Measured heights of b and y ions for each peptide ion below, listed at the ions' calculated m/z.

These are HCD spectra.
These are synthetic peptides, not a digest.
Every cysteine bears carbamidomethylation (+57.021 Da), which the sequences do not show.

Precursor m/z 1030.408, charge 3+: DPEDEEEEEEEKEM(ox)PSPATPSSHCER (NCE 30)
(175.1190, 7) = y1
(213.0870, 26) = b2
(304.1616, 2) = y2
(342.1296, 41) = b3
(436.6876, 19) = y7(2+)
(457.1565, 38) = b4
(464.1922, 4) = y3
(487.2114, 10) = y8(2+)
(522.7300, 2) = y9(2+)
(571.2564, 35) = y10(2+)
(586.1991, 38) = b5
(601.2511, 8) = y4
(614.7724, 3) = y11(2+)
(663.2988, 29) = y12(2+)
(688.2831, 7) = y5
(715.2417, 29) = b6
(736.8165, 8) = y13(2+)
(775.3152, 8) = y6
(801.3378, 4) = y14(2+)
(809.2997, 8) = b13(2+)
(844.2843, 23) = b7
(865.3853, 14) = y15(2+)
(872.3679, 100) = y7
(882.8174, 8) = b14(2+)
(929.9066, 9) = y16(2+)
(973.4156, 26) = y8
(974.8599, 4) = b16(2+)
(994.4279, 15) = y17(2+)
(1044.4528, 9) = y9
(1058.9491, 14) = y18(2+)
(1102.3695, 10) = b9
(1123.4705, 19) = y19(2+)
(1141.5055, 92) = y10
(1187.9917, 14) = y20(2+)
(1228.5375, 9) = y11
(1231.4121, 4) = b10
(1252.5131, 11) = y21(2+)
(1317.0343, 9) = y22(2+)
(1325.5903, 42) = y12
(1360.4547, 6) = b11
(1374.5479, 13) = y23(2+)
(1439.0691, 9) = y24(2+)

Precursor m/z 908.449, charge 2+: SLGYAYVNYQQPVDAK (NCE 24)
(147.1128, 6) = y1
(201.1234, 16) = b2
(218.1499, 14) = y2
(258.1448, 20) = b3
(333.1768, 22) = y3
(421.2082, 11) = b4
(492.2453, 23) = b5
(529.2980, 83) = y5
(655.3086, 12) = b6
(657.3566, 18) = y6
(754.3770, 20) = b7
(779.8804, 7) = y13(2+)
(785.4152, 16) = y7
(808.3912, 10) = y14(2+)
(948.4785, 25) = y8
(1031.4833, 7) = b9
(1062.5215, 100) = y9
(1161.5898, 58) = y10
(1287.6005, 11) = b11
(1324.6532, 58) = y11
(1395.6903, 44) = y12
(1615.7751, 16) = y14

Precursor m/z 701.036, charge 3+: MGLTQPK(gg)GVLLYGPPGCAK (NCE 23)
(147.1128, 3) = y1
(189.0692, 3) = b2
(302.1533, 10) = b3
(315.1574, 22) = y6(2+)
(343.6682, 4) = y7(2+)
(403.2010, 9) = b4
(425.1998, 11) = y8(2+)
(481.7419, 3) = y9(2+)
(513.7737, 2) = b9(2+)
(531.2595, 36) = b5
(532.2548, 13) = y5
(538.2839, 5) = y10(2+)
(570.3157, 13) = b10(2+)
(626.8577, 10) = b11(2+)
(628.3123, 4) = b6
(629.3076, 63) = y6
(686.3290, 100) = y7
(708.3894, 9) = b12(2+)
(736.9001, 6) = b13(2+)
(737.3978, 6) = y13(2+)
(785.4265, 3) = b14(2+)
(785.9241, 43) = y14(2+)
(849.3923, 79) = y8
(849.9534, 6) = y15(2+)
(870.4502, 3) = b7
(900.4773, 7) = y16(2+)
(927.4717, 4) = b8
(962.4764, 24) = y9
(985.5300, 7) = y18(2+)
(1026.5400, 11) = b9
(1075.5604, 8) = y10
(1139.6241, 13) = b10
(1252.7083, 11) = b11
(1473.7882, 2) = y13

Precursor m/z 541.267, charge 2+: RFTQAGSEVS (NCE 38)
(106.0499, 14) = y1
(205.1183, 17) = y2
(302.6637, 10) = b5(2+)
(304.1768, 3) = b2
(331.1745, 4) = b6(2+)
(374.6905, 3) = b7(2+)
(405.2245, 4) = b3
(533.2831, 22) = b4
(604.3202, 13) = b5
(661.3416, 27) = b6
(748.3737, 22) = b7
(877.4163, 100) = b8
(976.4847, 2) = b9

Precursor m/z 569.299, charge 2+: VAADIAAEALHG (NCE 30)
(171.1128, 100) = b2
(213.0982, 59) = y2
(242.1499, 20) = b3
(326.1823, 14) = y3
(357.1768, 50) = b4
(391.2138, 3) = y8(2+)
(397.2194, 19) = y4
(470.2609, 8) = b5
(526.2620, 17) = y5
(541.2980, 4) = b6
(597.2991, 55) = y6
(668.3362, 100) = y7
(741.3777, 2) = b8
(781.4203, 28) = y8
(896.4472, 30) = y9
(967.4843, 59) = y10
(1038.5215, 19) = y11

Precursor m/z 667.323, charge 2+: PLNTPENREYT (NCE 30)
(120.0655, 9) = y1
(211.1441, 49) = b2
(283.1288, 3) = y2
(325.1870, 42) = b3
(426.2347, 25) = b4
(454.7090, 8) = y7(2+)
(461.7407, 1) = b8(2+)
(526.2620, 10) = b9(2+)
(568.2725, 4) = y4
(652.3301, 2) = b6
(682.3155, 10) = y5
(811.3581, 4) = y6
(908.4108, 100) = y7
(1009.4585, 25) = y8
(1051.5167, 3) = b9
(1123.5015, 73) = y9
(1236.5854, 16) = y10

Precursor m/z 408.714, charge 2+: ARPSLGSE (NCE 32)
(148.0604, 100) = y1
(228.1455, 35) = b2
(235.0925, 43) = y2
(263.1608, 3) = b5(2+)
(291.6715, 4) = b6(2+)
(292.1139, 4) = y3
(335.1876, 3) = b7(2+)
(405.1980, 2) = y4
(412.2303, 34) = b4
(525.3143, 36) = b5
(582.3358, 94) = b6
(589.2828, 4) = y6
(669.3679, 33) = b7

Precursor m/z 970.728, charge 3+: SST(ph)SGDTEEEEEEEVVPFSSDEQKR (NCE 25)
(175.0713, 6) = b2
(356.0854, 4) = b3
(443.1174, 3) = b4
(547.2673, 100) = y9(2+)
(560.3151, 2) = y4
(596.8015, 21) = y10(2+)
(615.1658, 6) = b6
(646.3357, 4) = y11(2+)
(710.8570, 4) = y12(2+)
(716.2134, 3) = b7
(762.3741, 2) = y6
(775.3783, 2) = y13(2+)
(839.8996, 6) = y14(2+)
(845.2560, 2) = b8
(849.4061, 6) = y7
(904.4209, 7) = y15(2+)
(968.9421, 11) = y16(2+)
(996.4745, 3) = y8
(1033.4635, 17) = y17(2+)
(1093.5272, 56) = y9
(1097.9847, 19) = y18(2+)
(1148.5085, 20) = y19(2+)
(1192.5957, 7) = y10
(1206.0221, 10) = y20(2+)
(1234.5328, 31) = y21(2+)
(1278.0488, 17) = y22(2+)
(1619.5116, 3) = b14
(1718.5801, 4) = b15

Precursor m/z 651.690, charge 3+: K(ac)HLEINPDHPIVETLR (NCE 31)
(175.1190, 7) = y1
(308.1717, 51) = b2
(389.2507, 6) = y3
(414.2529, 20) = y7(2+)
(421.2558, 14) = b3
(482.7823, 15) = y8(2+)
(518.2933, 6) = y4
(540.2958, 2) = y9(2+)
(550.2984, 15) = b4
(563.7856, 19) = b9(2+)
(588.8222, 15) = y10(2+)
(612.3120, 1) = b10(2+)
(617.3617, 21) = y5
(645.8437, 11) = y11(2+)
(663.3824, 14) = b5
(668.8541, 2) = b11(2+)
(702.3857, 8) = y12(2+)
(718.3882, 2) = b12(2+)
(730.4457, 12) = y6
(766.9070, 12) = y13(2+)
(777.4254, 24) = b6
(782.9095, 2) = b13(2+)
(823.4490, 29) = y14(2+)
(827.4985, 100) = y7
(891.9785, 4) = y15(2+)
(964.5574, 14) = y8
(989.5051, 25) = b8
(1079.5844, 3) = y9
(1126.5640, 5) = b9
(1176.6372, 10) = y10
(1290.6801, 3) = y11

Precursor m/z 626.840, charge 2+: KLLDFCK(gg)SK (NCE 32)
(147.1128, 9) = y1
(234.1448, 9) = y2
(242.1863, 12) = b2
(355.2704, 8) = b3
(470.2973, 8) = b4
(476.2827, 16) = y3
(617.3657, 3) = b5
(636.3134, 19) = y4
(777.3964, 3) = b6
(783.3818, 40) = y5
(898.4088, 53) = y6
(1011.4928, 100) = y7
(1106.5663, 8) = b8
(1124.5769, 51) = y8

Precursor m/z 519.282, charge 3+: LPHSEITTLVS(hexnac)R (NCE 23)
(348.2030, 1) = b3
(465.2303, 1) = y2
(564.2988, 6) = y3
(677.3828, 100) = y4
(778.4305, 3) = y5
(879.4782, 2) = y6

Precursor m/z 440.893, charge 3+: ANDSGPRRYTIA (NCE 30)
(186.0873, 9) = b2
(203.1390, 2) = y2
(301.1143, 2) = b3
(438.7561, 2) = y7(2+)
(467.2669, 13) = y8(2+)
(510.7829, 71) = y9(2+)
(568.2964, 97) = y10(2+)
(616.3126, 4) = b11(2+)
(625.3178, 100) = y11(2+)

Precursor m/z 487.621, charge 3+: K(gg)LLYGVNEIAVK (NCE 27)
(147.1128, 14) = y1
(246.1812, 8) = y2
(317.2183, 21) = y3
(337.1976, 8) = y6(2+)
(345.2027, 2) = b5(2+)
(356.2292, 15) = b2
(386.7318, 2) = y7(2+)
(430.3024, 22) = y4
(451.7584, 1) = b7(2+)
(469.3133, 36) = b3
(496.7742, 6) = y9(2+)
(516.2797, 4) = b8(2+)
(559.3450, 20) = y5
(632.3766, 10) = b4
(673.3879, 100) = y6
(689.3981, 90) = b5
(772.4564, 6) = y7
(788.4665, 18) = b6
(829.4778, 20) = y8
(902.5094, 3) = b7
(992.5411, 8) = y9
(1031.5520, 4) = b8